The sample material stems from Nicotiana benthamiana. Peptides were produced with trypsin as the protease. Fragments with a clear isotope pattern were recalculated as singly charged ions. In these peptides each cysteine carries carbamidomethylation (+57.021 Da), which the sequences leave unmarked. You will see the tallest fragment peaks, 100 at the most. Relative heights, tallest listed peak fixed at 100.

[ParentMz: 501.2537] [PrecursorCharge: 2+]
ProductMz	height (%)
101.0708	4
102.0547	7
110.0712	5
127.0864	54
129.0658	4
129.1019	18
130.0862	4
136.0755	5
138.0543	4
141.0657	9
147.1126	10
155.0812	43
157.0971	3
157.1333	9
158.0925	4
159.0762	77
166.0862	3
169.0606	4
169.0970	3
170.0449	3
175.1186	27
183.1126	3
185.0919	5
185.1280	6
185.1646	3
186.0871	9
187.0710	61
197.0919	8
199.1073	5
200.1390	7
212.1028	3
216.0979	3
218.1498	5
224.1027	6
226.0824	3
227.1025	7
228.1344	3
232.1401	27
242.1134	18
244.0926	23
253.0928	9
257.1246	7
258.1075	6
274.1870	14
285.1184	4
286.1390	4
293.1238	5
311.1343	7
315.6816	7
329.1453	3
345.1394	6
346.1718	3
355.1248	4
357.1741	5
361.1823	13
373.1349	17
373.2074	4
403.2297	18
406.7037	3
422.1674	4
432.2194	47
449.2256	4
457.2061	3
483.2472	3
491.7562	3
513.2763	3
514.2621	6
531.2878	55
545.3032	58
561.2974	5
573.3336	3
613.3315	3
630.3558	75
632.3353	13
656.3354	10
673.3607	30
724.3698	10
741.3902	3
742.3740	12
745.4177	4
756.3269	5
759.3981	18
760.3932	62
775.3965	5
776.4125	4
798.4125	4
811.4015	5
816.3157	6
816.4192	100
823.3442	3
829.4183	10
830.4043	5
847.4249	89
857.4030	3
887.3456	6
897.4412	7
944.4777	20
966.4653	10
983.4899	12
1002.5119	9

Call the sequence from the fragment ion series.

The neutral mass is 1000.493 Da for the 2+ precursor at m/z 501.2537.

y ladder from the C-terminus, baseline water + proton = 19.018:
y1 175.1186: +156.1008 = R
y2 232.1401: +57.0215 = G
y3 361.1823: +129.0422 = E
y4 432.2194: +71.0371 = A
y5 545.3032: +113.0838 = L/I
y6 673.3607: +128.0575 = Q
y7 760.3932: +87.0325 = S
y8 847.4249: +87.0317 = S
y9 944.4777: +97.0528 = P
Interval from the last y ion to the full peptide (MH+): 57.02 = G

b ladder from the N-terminus, baseline proton = 1.007:
b2 155.0812: +154.0739 = possibly G + P (order not shown)
b3 242.1134: +87.0322 = S
b4 329.1453: +87.0319 = S
b5 457.2061: +128.0608 = Q

Spectrum assigned to GPSSQLAEGR (calc. 1000.494 Da). The ladders do not distinguish L from I.

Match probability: 99%
Ion assignments:
101.0708	imm(Q)
102.0547	imm(E)
127.0864	a2
155.0812	b2
158.0925	y1-17
175.1186	y1
224.1027	b3-18
232.1401	y2
242.1134	b3
258.1075	int(AEG)
311.1343	b4-18
329.1453	b4
361.1823	y3
432.2194	y4
457.2061	b5
545.3032	y5
656.3354	y6-17
673.3607	y6
760.3932	y7
829.4183	y8-18
830.4043	y8-17
847.4249	y8
944.4777	y9